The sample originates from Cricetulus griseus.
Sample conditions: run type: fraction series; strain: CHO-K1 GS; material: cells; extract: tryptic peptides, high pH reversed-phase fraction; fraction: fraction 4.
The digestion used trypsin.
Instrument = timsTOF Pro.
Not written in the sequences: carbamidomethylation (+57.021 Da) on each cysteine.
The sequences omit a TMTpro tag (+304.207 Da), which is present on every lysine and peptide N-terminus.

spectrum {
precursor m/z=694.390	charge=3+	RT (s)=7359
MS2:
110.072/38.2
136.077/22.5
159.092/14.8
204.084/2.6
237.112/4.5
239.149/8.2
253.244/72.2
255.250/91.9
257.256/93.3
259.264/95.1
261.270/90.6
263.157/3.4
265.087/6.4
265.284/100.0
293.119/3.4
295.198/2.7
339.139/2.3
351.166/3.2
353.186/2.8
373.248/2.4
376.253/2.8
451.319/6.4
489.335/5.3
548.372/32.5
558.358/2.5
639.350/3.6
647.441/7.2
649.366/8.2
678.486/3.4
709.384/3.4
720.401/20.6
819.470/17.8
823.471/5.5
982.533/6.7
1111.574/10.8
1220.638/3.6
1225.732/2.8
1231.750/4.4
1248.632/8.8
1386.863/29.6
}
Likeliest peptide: ALCAVYEHWVPK
ID confidence: 99%
Calculated mass: 2080.1425 Da
Intensity explained: 24%
Precursor neutral mass: 2080.148 Da
Stretches of unproven order: none
Marked peaks:
* 110.072 = imm(H)
* 136.077 = imm(Y)
* 159.092 = imm(W)
* 376.253 = b1+
* 451.319 = y1+
* 489.335 = b2+
* 548.372 = y2+
* 647.441 = y3+
* 649.366 = b3+
* 720.401 = b4+
* 819.470 = b5+
* 982.533 = b6+
* 1111.574 = b7+
* 1220.638 = a8+
* 1248.632 = b8+